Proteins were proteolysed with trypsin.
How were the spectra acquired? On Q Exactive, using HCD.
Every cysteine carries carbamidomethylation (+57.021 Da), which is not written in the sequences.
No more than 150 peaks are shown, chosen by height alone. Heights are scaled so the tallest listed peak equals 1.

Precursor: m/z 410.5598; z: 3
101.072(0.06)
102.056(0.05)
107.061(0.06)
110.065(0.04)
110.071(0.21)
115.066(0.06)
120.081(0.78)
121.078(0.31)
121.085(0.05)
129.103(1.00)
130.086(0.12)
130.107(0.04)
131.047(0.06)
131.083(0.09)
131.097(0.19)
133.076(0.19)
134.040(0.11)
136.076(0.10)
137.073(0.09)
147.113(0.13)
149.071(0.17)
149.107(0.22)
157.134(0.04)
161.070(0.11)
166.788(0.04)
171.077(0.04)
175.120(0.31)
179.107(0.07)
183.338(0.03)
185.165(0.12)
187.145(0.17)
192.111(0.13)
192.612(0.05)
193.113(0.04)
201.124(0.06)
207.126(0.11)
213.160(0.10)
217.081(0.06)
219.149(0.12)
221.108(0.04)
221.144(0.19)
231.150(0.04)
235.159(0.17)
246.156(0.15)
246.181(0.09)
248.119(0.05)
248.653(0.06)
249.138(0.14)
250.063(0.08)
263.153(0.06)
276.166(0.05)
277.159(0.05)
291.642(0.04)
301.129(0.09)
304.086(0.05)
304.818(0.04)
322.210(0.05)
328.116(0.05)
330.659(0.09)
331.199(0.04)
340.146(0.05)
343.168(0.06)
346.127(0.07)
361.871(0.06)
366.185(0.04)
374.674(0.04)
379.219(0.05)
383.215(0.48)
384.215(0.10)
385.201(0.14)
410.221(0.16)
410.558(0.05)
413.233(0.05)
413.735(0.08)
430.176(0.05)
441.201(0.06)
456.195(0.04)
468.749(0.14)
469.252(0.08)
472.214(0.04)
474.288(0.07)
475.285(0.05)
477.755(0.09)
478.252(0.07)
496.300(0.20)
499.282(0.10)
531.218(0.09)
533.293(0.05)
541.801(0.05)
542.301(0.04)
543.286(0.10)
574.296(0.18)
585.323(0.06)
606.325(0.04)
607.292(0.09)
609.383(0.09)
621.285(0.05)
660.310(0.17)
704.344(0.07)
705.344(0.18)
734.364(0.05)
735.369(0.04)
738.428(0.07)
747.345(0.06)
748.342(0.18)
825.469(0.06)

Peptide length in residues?
Its length is 10 residues.

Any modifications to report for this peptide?
No, there is none to report.

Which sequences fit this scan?
* FKESELIHAR, near certain

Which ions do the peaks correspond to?
imm. E at 102.056, imm. H at 110.071, imm. F at 120.081, imm. F isotope at 121.085, y1 at 175.120, y3(2+) at 192.111, y3(2+) isotope at 192.612, y2 at 246.156, y4(2+) at 248.653, ESE-H2O internal at 328.116, ESE internal at 346.127, y3-NH3 at 366.185, y3 at 383.215, y3 isotope at 384.215, precursor(3+) at 410.558, y7(2+) at 413.233, y8-H2O(2+) at 468.749, y8-H2O(2+) isotope at 469.252, y8(2+) at 477.755, y8(2+) isotope at 478.252, y4 at 496.300, y9-NH3(2+) at 533.293, y9(2+) at 541.801, y9(2+) isotope at 542.301, y5 at 609.383, b5 at 621.285, y6 at 738.428

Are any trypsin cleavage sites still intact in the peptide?
1, namely after K2.

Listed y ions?
y1, y2, y3, y4, y5, y6, y7, y8 and y9.